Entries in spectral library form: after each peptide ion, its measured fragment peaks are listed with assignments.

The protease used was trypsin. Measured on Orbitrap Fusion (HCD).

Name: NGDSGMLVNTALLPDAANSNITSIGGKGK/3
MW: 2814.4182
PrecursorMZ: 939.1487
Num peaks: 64
120.081 105
136.076 170
172.072 189 b(2)
173.488 354
179.049 75
213.087 68 int(PD)
216.098 69 int(NT)
233.128 68
262.086 90
284.124 80 int(PDA)
287.099 184 b(3)
287.136 69 int(NTA)
299.139 146
374.131 102 b(4)
389.184 84 int(SGML)
400.219 199 int(NTAL)
414.126 185 b(5)-NH3
446.273 218 y(5)
486.195 82
499.288 94
513.304 143
545.168 158 b(6)-NH3
562.193 108 b(6)
594.363 72
612.372 104
646.389 106 y(7)
658.251 151 b(7)-NH3
675.278 128 b(7)
732.357 377
747.437 217 y(8)
756.890 96 y(16)-NH3^2
765.400 663 y(16)^2
774.348 74 b(8)
821.941 173 y(17)^2
878.485 160 y(18)^2
903.944 180
914.002 84 y(19)^2
959.458 95
965.030 129
967.974 92
974.562 79 y(10)
981.499 75
1013.040 79 y(21)-NH3^2
1021.546 290 y(21)^2
1049.501 82
1054.377 88
1060.472 87 b(11)
1061.598 98 y(11)
1063.073 77
1071.083 198 y(22)^2
1071.583 297 y(22)^2 isotope
1098.032 232
1127.624 180 y(23)^2
1173.563 93 b(12)
1175.633 113 y(12)
1221.652 69 y(25)^2
1246.673 111 y(13)
1265.171 77 y(26)^2
1286.642 67 b(13)
1317.713 103 y(14)
1512.766 73 y(16)-NH3
1513.772 82 y(16)-NH3 isotope
1529.793 999 y(16)
1642.874 142 y(17)
ID confidence: secure